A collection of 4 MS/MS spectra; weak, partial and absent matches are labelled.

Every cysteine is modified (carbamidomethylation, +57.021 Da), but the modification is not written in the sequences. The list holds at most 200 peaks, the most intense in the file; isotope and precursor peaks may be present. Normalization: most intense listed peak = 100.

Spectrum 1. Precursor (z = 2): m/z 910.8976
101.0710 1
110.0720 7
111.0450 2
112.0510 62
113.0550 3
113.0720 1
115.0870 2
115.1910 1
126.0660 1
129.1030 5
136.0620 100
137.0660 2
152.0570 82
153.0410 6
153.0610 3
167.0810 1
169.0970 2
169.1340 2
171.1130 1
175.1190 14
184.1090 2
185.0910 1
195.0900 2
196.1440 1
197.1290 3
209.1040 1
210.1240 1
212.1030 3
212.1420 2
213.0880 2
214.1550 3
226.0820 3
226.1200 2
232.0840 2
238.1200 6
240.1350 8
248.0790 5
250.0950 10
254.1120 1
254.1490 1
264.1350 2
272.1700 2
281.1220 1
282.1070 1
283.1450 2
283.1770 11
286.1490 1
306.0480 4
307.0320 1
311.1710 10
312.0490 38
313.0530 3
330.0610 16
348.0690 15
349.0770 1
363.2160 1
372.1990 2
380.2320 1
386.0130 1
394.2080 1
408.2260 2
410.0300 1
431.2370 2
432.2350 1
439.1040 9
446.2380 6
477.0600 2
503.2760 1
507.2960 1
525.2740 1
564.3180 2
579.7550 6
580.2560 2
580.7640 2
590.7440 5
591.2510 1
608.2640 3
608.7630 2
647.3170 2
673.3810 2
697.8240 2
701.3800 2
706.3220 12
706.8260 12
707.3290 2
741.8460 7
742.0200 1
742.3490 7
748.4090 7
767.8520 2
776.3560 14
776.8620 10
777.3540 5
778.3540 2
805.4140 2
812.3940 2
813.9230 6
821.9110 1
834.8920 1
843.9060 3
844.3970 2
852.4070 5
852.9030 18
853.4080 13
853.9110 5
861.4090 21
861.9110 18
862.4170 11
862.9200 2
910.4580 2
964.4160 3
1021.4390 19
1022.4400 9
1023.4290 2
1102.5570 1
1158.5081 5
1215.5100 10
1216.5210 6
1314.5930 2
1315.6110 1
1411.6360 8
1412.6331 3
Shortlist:
1) VAS(+79.97)APVGHGGEMSEQQR picked at isotope +1, confident
Formula: C70H115N24O29PS; Organism: Neurospora crassa; Residues whose order the peaks leave open: V1-A2, G10-M12, S13-E14
Identified fragments:
prec-H3PO4(2+) 861.4090
y9 1021.4390
prec-H3PO4(2+)+i 861.9110
y1 175.1190
y15-H3PO4(2+) 776.3560
y13(2+) 706.3220
y13(2+)+i 706.8260
prec-H3PO4(2+)+2i 862.4170
y11 1215.5100
y15-H3PO4(2+)+i 776.8620
b4-H3PO4 311.1710
y9+i 1022.4400
b3-H3PO4 240.1350
y13 1411.6360
y14(2+)+i 742.3490
immonium H 110.0720
y14(2+) 741.8460
y11+i 1216.5210
y10(2+) 579.7550
y10 1158.5081
y13+i 1412.6331
y11(2+) 608.2640
y8 964.4160
y3 431.2370
y13(2+)+2i 707.3290
y5 647.3170
b8-H3PO4 701.3800
prec-H3PO4(2+)+3i 862.9200
b5-H3PO4 408.2260
y10(2+)+i 580.2560
y13-NH3(2+) 697.8240
y11(2+)+i 608.7630
b7-H3PO4 564.3180
y12 1314.5930
int(PVG) 254.1490
immonium Q 101.0710
b2 171.1130
b6-H3PO4 507.2960
y2-NH3 286.1490

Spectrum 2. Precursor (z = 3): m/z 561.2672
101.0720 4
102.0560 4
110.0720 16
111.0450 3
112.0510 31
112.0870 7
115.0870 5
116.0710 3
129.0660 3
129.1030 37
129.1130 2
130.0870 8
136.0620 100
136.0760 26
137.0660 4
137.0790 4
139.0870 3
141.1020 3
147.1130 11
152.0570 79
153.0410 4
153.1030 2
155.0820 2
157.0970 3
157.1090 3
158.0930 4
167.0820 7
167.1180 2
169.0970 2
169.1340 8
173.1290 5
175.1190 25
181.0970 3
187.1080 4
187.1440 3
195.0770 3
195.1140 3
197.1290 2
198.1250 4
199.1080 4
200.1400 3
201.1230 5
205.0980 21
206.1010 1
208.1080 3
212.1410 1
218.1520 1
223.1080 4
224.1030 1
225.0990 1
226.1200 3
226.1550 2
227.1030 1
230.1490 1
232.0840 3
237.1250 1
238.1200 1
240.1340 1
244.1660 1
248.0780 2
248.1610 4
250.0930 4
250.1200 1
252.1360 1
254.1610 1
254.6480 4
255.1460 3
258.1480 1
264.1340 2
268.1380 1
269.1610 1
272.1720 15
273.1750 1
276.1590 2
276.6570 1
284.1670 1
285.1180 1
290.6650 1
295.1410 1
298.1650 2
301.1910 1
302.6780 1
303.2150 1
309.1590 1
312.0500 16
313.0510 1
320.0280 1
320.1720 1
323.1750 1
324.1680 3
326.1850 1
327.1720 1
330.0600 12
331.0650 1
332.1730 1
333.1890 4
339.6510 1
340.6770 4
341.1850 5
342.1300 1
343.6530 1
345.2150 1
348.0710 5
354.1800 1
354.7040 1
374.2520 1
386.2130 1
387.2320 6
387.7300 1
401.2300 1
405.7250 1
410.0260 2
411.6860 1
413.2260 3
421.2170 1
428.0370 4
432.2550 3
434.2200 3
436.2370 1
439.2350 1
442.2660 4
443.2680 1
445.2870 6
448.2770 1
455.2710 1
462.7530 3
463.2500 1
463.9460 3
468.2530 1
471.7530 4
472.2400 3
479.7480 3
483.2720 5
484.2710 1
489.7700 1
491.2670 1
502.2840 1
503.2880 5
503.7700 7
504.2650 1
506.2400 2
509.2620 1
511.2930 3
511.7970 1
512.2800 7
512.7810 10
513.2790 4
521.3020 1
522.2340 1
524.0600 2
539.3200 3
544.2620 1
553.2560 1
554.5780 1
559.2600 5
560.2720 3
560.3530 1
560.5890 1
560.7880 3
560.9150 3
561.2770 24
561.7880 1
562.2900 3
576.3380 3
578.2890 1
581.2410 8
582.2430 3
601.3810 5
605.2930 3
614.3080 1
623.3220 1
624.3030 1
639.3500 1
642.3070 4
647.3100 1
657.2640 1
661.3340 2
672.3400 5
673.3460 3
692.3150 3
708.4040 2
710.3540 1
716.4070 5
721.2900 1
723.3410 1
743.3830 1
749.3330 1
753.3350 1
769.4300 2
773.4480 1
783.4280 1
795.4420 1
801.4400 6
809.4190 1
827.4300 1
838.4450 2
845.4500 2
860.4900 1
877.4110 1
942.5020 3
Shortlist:
1) KATSSPS(+79.97)PEDGVAAKR picked at isotope +1, unlikely
2) KATSS(+79.97)PSPEDGVAAKR picked at isotope +1, unlikely
3) KATS(+79.97)SPSPEDGVAAKR picked at isotope +1, unlikely
4) KAT(+79.97)SSPSPEDGVAAKR picked at isotope +1, unlikely
Identified fragments for the leading candidate:
y1 175.1190
immonium R-NH3 112.0870
y4 445.2870
y7 716.4070
y6 601.3810
immonium E 102.0560
y1-NH3 158.0930
y9(2+) 471.7530
b9-H3PO4(2+) 434.2200
y9-H2O(2+) 462.7530
y1-H2O 157.1090
y9 942.5020
b13-H3PO4(2+) 605.2930
b2 200.1400
y8 845.4500
immonium R 129.1130
b7-H2O 721.2900
y3 374.2520
y2 303.2150
y9-H2O(2+)+i 463.2500
b3 301.1910

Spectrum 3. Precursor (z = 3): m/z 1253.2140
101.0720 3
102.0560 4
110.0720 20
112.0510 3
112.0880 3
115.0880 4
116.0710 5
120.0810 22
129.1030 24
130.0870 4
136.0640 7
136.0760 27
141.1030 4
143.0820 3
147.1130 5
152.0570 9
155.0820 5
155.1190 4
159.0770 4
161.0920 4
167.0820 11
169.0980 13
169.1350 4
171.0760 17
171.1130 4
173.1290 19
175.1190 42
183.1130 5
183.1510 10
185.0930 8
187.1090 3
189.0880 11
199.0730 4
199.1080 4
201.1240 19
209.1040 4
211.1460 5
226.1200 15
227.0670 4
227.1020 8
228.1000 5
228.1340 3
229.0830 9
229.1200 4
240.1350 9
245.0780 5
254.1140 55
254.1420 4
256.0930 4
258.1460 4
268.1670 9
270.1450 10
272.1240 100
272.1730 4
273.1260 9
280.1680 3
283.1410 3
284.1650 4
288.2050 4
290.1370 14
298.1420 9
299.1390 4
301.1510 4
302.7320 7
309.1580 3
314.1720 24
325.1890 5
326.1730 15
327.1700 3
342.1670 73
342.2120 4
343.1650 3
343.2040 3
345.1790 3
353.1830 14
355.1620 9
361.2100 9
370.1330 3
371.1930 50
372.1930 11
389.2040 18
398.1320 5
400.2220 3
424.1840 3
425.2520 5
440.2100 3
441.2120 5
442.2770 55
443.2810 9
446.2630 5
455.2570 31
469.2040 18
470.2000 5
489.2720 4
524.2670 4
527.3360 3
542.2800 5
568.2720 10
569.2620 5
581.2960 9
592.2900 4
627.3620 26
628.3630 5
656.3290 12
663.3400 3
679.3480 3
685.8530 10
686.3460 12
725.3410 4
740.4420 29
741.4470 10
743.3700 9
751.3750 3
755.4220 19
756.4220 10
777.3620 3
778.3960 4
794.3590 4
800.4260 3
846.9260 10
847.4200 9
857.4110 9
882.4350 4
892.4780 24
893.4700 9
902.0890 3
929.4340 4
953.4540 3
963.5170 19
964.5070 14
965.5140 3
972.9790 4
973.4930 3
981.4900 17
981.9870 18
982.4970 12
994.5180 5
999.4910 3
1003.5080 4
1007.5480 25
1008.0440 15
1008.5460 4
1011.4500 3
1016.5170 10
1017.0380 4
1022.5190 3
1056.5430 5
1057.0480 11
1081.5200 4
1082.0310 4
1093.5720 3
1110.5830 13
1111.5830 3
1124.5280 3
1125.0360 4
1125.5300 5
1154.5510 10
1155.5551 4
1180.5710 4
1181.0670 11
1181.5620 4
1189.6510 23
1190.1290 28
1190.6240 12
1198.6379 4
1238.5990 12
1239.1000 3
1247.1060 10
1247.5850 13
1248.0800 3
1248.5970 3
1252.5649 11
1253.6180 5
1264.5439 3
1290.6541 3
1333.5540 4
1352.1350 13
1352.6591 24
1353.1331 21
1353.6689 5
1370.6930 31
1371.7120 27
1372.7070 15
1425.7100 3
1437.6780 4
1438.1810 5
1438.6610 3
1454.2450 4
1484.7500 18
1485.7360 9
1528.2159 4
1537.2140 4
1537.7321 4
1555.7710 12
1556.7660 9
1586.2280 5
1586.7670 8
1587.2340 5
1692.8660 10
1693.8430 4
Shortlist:
1) STTVVS(+79.97)EGNPLDESMS(+79.97)PTAHANPYFAHQGQPGLR picked at isotope +2, possible
2) STTVVS(+79.97)EGNPLDES(+79.97)MSPTAHANPYFAHQGQPGLR picked at isotope +2, unlikely
Organism: Neurospora crassa
Identified fragments for the leading candidate:
b3-H2O 272.1240
y4 442.2770
b4-H2O 371.1930
y1 175.1190
y12 1370.6930
immonium Y 136.0760
y6 627.3620
y8 892.4780
immonium F 120.0810
immonium H 110.0720
int(TV-CO) 173.1290
y7 755.4220
y9 963.5170
int(TV) 201.1240
y18(2+)+i 981.9870
b4 389.2040
y13 1484.7500
y18(2+) 981.4900
b2-H2O 171.0760
int(PLD) 326.1730
int(QP) 226.1200
b3 290.1370
y10 1110.5830
y25-H3PO4(2+) 1352.1350
y14 1555.7710
b7-H3PO4 686.3460
y18(2+)+2i 982.4970
b2 189.0880
b4-H2O+i 372.1930
y7+i 756.4220
int(PTA) 270.1450
int(PL-CO) 183.1510
y12(2+) 685.8530
y15(2+) 846.9260
y15 1692.8660
y14+i 1556.7660
b8-H3PO4 743.3700
b3-H2O+i 273.1260
y4+i 443.2810
a4 361.2100
b9-H3PO4 857.4110
int(PGL) 268.1670
y15(2+)+i 847.4200
int(DE) 245.0780
y4-NH3 425.2520
y27-H3PO4(2+)+i 1438.1810
int(PG) 155.0820
int(TV-H2O) 183.1130
y6+i 628.3630
int(NPL) 325.1890
int(PL) 211.1460
y18-NH3(2+) 972.9790
y27-H3PO4(2+) 1437.6780
immonium E 102.0560
int(DE-H2O) 227.0670
int(GL) 171.1130
int(LD) 229.1200
y20-H3PO4(2+) 1081.5200
y16(2+) 882.4350
y20-H3PO4(2+)+i 1082.0310
int(PTAHAN) 592.2900
a2 161.0920
y14(2+) 778.3960
int(PT) 199.1080
y2 288.2050
int(AH) 209.1040
y10+i 1111.5830
immonium R-NH3 112.0880
immonium Q 101.0720
int(ANP) 283.1410
y10-NH3 1093.5720

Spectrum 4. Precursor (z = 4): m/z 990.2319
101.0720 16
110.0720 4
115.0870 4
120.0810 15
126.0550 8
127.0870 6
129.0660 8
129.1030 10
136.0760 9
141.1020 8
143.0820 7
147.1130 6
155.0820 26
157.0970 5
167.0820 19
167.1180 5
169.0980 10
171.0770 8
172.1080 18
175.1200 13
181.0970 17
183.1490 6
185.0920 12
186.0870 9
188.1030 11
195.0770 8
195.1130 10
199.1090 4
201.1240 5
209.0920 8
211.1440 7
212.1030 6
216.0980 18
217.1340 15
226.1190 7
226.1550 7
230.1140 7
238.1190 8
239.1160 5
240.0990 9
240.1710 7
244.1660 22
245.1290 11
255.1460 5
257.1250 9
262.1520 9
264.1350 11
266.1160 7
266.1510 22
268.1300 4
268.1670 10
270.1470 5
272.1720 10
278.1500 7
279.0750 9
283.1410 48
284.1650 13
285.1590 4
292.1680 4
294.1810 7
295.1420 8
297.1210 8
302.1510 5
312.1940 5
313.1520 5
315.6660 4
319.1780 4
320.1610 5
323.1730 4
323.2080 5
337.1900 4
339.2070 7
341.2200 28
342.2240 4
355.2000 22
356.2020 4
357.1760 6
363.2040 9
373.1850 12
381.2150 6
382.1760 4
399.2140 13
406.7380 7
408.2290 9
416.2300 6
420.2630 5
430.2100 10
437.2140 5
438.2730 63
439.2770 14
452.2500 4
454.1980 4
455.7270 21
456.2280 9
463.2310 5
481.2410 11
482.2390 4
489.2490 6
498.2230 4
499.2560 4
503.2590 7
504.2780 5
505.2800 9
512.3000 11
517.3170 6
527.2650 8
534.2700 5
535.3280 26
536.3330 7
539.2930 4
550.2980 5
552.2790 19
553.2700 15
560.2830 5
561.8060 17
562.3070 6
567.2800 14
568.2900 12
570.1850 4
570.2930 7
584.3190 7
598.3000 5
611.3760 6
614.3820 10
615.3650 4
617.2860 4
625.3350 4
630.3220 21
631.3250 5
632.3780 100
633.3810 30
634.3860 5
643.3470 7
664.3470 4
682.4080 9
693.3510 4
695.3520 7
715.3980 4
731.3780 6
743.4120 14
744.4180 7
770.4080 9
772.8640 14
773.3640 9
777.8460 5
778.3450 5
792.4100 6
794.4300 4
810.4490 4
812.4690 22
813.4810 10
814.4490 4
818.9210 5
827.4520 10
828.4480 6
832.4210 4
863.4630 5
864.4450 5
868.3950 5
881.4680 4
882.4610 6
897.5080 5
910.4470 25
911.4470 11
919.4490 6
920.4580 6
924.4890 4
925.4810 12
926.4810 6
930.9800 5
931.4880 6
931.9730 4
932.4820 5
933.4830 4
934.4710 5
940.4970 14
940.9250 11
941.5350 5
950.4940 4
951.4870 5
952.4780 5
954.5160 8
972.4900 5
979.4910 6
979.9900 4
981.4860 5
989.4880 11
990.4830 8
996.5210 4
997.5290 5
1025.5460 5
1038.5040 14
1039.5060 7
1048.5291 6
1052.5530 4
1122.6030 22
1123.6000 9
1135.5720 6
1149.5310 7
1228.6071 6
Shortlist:
1) NTPSVAPLTS(+79.97)PFPGQPGIASPPPAGPFQQGAPT(+79.97)PPPPPK picked at isotope +1, possible
2) NTPSVAPLTSPFPGQPGIAS(+79.97)PPPAGPFQQGAPT(+79.97)PPPPPK picked at isotope +1, possible
3) NTPSVAPLT(+79.97)SPFPGQPGIASPPPAGPFQQGAPT(+79.97)PPPPPK picked at isotope +1, unlikely
Organism: Neurospora crassa
Identified fragments for the leading candidate:
y6 632.3780
y4 438.2730
int(PGQ) 283.1410
y6+i 633.3810
y3 341.2200
y5 535.3280
y8 910.4470
int(PPA) 266.1510
y8-H3PO4 812.4690
y2 244.1660
int(PSVA) 355.2000
y8(2+) 455.7270
b6-H2O 552.2790
b2 216.0980
immonium Q 101.0720
immonium F 120.0810
b6-NH3 553.2700
y4+i 439.2770
y10 1038.5040
b5-H2O 481.2410
y8+i 911.4470
a2 188.1030
y5(2+) 268.1670
int(FPGQ) 430.2100
y1-H2O 129.1030
int(PPPA) 363.2040
int(QGA) 257.1250
y8(2+)+i 456.2280
int(PFPGQ) 527.2650
b3-H2O 295.1420
y2-H2O 226.1550
int(PAG) 226.1190
int(PLT-H2O) 294.1810
int(PGIA) 339.2070
y8-H3PO4(2+) 406.7380
y10+i 1039.5060
b6 570.2930
y11-NH3 1149.5310
y5+i 536.3330
y1 147.1130
y19(2+) 979.4910
y3-H2O 323.2080
y4-H2O 420.2630
y6+2i 634.3860
b9-H2O 863.4630
int(PLT) 312.1940
int(PGQPG) 437.2140
b9-NH3 864.4450
int(FPG) 302.1510
int(PAGPFQ) 598.3000
int(PGQPGI) 550.2980
y9 981.4860
b3 313.1520
int(PPP) 292.1680
int(PSVAP) 452.2500
b5 499.2560
y3+i 342.2240
int(PSVA)+i 356.2020
y19(2+)+i 979.9900
b10-H3PO4 950.4940
b4-H2O 382.1760
int(PPAG) 323.1730
a3 285.1590
b9 881.4680

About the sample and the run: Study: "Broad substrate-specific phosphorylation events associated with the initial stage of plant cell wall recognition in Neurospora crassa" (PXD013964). This one is from Neurospora crassa. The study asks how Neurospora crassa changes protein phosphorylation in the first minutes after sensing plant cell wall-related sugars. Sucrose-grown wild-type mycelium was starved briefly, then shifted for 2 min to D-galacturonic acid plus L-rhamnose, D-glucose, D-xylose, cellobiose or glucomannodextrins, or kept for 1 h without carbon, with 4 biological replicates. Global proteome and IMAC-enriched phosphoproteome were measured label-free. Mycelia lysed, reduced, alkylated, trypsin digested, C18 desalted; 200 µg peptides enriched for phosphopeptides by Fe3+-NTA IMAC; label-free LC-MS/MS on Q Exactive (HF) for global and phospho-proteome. enzyme=trypsin.